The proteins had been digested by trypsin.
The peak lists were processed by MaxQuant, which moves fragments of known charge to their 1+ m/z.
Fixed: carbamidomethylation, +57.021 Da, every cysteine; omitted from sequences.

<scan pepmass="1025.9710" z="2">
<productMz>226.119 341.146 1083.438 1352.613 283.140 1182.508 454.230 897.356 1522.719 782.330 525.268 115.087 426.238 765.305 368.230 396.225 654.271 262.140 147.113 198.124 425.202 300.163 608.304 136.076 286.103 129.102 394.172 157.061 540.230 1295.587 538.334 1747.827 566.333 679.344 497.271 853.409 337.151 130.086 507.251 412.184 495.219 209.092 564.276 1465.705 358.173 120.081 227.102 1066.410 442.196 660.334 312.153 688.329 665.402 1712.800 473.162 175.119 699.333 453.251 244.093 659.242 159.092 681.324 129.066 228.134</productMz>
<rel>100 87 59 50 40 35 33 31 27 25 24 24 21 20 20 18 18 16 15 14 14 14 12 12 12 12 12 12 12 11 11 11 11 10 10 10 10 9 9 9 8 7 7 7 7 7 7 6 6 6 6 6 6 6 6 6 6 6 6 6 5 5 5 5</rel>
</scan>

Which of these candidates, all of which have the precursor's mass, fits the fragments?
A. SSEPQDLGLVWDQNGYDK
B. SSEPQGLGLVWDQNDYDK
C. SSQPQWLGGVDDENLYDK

B: SSEPQGLGLVWDQNDYDK. Matched b and y ions: 5 for A, 15 for B and 3 for C.

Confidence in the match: 99%
Fragment ions: y8 (1083.438) | y11 (1352.613) | int(PQG) (283.140) | y9 (1182.508) | y7 (897.356) | y13 (1522.719) | y6 (782.330) | y6-NH3 (765.305) | int(PQGL) (396.225) | y5 (654.271) | y2 (262.140) | y1 (147.113) | y3 (425.202) | Y immonium (136.076) | b3-H2O (286.103) | y1-H2O (129.102) | b2-H2O (157.061) | y4 (540.230) | y10 (1295.587) | y15 (1747.827) | int(PQGLGL) (566.333) | y1-NH3 (130.086) | int(EPQG) (412.184) | y12 (1465.705) | y8-NH3 (1066.410) | int(SEPQ) (442.196) | int(DQND) (473.162) | b7 (699.333) | W immonium (159.092) | b7-H2O (681.324) | int(GLG) (228.134)